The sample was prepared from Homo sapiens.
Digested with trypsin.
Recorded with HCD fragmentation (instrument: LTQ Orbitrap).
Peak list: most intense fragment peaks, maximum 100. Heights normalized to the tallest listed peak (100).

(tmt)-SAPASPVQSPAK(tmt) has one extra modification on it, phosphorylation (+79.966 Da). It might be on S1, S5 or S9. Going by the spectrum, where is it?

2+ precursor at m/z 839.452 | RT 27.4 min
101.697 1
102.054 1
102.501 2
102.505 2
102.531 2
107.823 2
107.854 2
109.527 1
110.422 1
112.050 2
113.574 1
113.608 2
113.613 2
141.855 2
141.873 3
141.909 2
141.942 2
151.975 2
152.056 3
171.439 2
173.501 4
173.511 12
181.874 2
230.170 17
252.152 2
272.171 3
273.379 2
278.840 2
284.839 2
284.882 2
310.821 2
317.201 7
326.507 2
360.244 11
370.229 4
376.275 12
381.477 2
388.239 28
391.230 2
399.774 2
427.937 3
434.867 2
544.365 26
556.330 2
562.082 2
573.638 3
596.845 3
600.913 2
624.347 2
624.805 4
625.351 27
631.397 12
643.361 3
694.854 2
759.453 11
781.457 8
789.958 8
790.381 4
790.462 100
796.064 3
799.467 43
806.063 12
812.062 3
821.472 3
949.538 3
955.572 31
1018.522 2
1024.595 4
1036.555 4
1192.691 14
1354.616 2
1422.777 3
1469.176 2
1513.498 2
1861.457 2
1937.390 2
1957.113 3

The modification is placed on S5, which gives (tmt)-SAPAS(ph)PVQSPAK(tmt). Placement on S5 fits b1 at 317.201, b2 at 388.239 and b4 at 556.330; placement on S1 does not. Localization to S5 is in line with y4 at 631.397, y5 at 759.453 and y7 at 955.572; localization to S9 is not.

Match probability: 0.99
Fragment matches: 230.170 [tag ion], 317.201 [b1], 360.244 [a2], 370.229 [b2-18], 376.275 [y1], 388.239 [b2], 544.365 [y3], 556.330 [b4], 596.845 [y10-98(2+)], 625.351 [b5-98], 631.397 [y4], 759.453 [y5], 790.462 [parent-98(2+)], 821.472 [b7-98], 949.538 [b8-98], 955.572 [y7], 1024.595 [y8-98], 1036.555 [b9-98], 1192.691 [y10-98]